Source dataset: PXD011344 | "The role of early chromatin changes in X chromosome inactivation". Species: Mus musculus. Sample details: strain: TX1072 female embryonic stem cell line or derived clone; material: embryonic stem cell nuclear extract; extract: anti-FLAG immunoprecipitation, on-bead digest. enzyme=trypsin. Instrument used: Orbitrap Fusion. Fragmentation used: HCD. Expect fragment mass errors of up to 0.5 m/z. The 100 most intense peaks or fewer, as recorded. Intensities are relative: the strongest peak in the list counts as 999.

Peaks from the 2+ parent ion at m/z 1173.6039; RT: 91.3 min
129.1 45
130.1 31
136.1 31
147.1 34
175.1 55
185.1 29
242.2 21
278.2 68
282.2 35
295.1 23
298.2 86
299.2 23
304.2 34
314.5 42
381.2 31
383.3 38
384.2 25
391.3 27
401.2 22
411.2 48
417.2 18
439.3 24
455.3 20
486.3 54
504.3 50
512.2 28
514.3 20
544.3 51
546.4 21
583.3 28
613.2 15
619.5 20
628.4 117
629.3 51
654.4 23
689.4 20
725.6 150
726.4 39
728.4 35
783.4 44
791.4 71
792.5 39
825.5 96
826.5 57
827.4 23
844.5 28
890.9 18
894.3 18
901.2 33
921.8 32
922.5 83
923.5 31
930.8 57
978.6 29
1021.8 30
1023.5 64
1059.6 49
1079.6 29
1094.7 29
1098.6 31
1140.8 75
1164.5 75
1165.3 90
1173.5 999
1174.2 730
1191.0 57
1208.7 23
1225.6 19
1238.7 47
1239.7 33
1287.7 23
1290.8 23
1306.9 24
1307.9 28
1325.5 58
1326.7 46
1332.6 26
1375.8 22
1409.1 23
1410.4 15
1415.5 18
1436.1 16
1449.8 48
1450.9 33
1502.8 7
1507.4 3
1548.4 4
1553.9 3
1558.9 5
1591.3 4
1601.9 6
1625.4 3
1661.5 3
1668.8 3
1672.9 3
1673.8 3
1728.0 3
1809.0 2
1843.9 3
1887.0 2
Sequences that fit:
1. SSEIEQAVQSLDRNGIDLLMK (99%)
Modifications: none | Monoisotopic mass: 2345.1897 Da | Precursor error: +1.5 ppm | Share of listed intensity explained: 14% | Backbone bonds with an ion: 13 of 20 | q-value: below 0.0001 | From protein: Actin-related protein 2/3 complex subunit 5-like protein (Arpc5l, Q9D898) | Organism: Mus musculus | Order taken from the database: Q9-S10, L11-D12, R13-I16, M20-K21
Assignments: parent-H2O 2+ 1164.5 | y2 278.2 | b2 175.1 | y4-H2O 486.3 | y4 504.3 | y9 1059.6 | y1-H2O 129.1 | b7-NH3 728.4 | b3 304.2 | y16 2+ 901.2 | b18 2+ 978.6 | b8 844.5 | y3 391.3 | y11 1287.7 | b5 546.4 | y5 619.5 | b4 417.2 | y13 1502.8 | y14 1601.9 | b16 1728.0 | y15 1672.9 | y15 isotope 1673.8